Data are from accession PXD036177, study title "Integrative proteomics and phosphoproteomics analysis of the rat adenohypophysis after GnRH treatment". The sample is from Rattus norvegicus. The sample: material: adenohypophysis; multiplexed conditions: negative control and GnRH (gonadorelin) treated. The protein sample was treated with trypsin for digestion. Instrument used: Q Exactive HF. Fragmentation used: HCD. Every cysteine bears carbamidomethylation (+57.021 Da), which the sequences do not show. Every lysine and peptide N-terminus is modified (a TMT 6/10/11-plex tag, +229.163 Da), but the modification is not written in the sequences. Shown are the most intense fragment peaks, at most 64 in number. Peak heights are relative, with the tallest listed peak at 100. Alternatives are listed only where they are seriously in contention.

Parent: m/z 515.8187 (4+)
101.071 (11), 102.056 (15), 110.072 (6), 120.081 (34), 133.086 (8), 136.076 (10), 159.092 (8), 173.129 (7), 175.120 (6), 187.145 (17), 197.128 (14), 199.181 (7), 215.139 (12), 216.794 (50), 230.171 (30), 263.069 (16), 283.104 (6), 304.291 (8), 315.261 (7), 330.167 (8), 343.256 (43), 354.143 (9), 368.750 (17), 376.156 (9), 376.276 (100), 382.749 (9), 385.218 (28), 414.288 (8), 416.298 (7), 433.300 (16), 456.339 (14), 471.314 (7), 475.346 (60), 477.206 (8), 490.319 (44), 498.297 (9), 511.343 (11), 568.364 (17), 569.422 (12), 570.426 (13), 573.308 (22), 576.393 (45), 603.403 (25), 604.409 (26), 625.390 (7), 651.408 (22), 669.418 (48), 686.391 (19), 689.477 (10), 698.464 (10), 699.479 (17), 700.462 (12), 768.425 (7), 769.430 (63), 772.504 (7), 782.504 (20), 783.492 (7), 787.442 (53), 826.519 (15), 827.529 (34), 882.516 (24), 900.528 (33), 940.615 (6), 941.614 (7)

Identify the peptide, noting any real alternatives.
#1 IPAGTILTLDM[Oxidation]LTVK, 0.99

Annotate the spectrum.
376.28 -> y1 | 475.35 -> y2 | 669.42 -> b5 | 576.39 -> y3 | 343.26 -> b1 | 230.17 -> tag ion | 651.41 -> b5-H2O | 782.50 -> b6 | 568.36 -> b4 | 511.34 -> b3 | 689.48 -> y4 | 376.16 -> internal LDM[Oxidation] | 477.21 -> internal TLDM[Oxidation] | 330.17 -> internal TLD | 315.26 -> a1

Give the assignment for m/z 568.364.
The m/z 568.364 peak is b4, meaning the first 4 residues (IPAG), charge 1+.